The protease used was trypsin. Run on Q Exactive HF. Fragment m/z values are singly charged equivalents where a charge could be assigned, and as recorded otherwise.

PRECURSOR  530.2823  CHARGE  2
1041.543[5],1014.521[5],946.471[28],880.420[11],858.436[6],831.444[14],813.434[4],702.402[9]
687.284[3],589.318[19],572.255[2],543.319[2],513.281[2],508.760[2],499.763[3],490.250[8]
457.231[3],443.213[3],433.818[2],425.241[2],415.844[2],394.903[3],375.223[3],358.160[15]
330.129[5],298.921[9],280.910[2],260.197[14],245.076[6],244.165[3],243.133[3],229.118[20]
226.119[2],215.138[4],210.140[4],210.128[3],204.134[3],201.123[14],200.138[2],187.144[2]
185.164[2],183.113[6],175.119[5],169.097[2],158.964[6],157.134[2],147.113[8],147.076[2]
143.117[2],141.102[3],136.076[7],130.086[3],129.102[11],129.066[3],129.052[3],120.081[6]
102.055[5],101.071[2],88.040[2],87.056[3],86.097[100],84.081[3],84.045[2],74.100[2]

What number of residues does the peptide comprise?
Number of residues: 9.

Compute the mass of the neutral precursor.
The value is 1058.550 Da, the product of (m/z − 1.00728) and 2.

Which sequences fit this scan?
IDEIVDDLK
Estimated confidence: 99%
Alternative assignments: nothing close

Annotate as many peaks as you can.
84.045 = imm. E-H2O, 84.081 = imm. K-NH3, 86.097 = imm. L/I, 88.040 = imm. D, 102.055 = imm. E, 129.102 = y1-H2O, 130.086 = y1-NH3, 147.113 = y1, 201.123 = a2, 215.138 = EI-CO internal, 229.118 = b2, 243.133 = EI internal, 245.076 = DE internal, 260.197 = y2, 330.129 = VDD internal, 358.160 = b3, 375.223 = y3, 443.213 = IVDD internal, 457.231 = DEIV internal, 490.250 = y4, 589.318 = y5, 702.402 = y6, 813.434 = y7-H2O, 831.444 = y7, 946.471 = y8